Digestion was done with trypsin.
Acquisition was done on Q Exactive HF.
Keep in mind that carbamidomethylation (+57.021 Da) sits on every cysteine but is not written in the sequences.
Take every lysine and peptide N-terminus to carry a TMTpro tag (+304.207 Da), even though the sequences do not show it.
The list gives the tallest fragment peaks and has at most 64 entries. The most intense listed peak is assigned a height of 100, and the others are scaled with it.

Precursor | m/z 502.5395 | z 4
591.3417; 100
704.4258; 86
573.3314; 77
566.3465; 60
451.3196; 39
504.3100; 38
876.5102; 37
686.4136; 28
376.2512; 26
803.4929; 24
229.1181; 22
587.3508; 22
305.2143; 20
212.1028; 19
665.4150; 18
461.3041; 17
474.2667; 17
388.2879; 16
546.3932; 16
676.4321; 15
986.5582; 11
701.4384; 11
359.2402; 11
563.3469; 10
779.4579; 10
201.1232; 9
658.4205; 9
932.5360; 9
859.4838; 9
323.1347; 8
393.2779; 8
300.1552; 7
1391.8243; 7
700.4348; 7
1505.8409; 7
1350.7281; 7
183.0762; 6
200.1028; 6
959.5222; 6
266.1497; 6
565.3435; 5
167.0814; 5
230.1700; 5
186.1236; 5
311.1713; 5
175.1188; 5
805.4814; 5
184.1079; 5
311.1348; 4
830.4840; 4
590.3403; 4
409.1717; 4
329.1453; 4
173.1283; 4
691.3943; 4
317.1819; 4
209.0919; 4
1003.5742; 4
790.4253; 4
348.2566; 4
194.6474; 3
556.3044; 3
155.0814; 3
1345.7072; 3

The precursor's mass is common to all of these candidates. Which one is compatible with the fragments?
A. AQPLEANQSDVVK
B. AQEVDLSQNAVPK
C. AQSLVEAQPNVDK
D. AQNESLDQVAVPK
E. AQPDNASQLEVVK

Option: C; peptide: AQSLVEAQPNVDK. b and y ions matched: 3 for A, 3 for B, 12 for C, 4 for D and 3 for E.

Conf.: very high
Ions assigned: 591.34 [b3], 704.43 [b4], 573.33 [b3-H2O], 566.35 [y2], 451.32 [y1], 504.31 [b2], 876.51 [y5], 686.41 [b4-H2O], 376.25 [b1], 803.49 [b5], 229.12 [int(VE)], 305.21 [whole tag], 212.10 [int(PN)], 665.42 [y3], 676.43 [a4], 563.35 [a3], 779.46 [y4], 201.12 [int(SL)], 932.54 [b6], 859.48 [y5-NH3], 300.16 [int(VEA)], 200.10 [int(AQ)], 311.17 [int(PNV)], 184.11 [int(PN-CO)], 311.13 [int(EAQ-H2O)], 329.15 [int(EAQ)], 173.13 [int(SL-CO)], 1003.57 [b7], 348.26 [a1]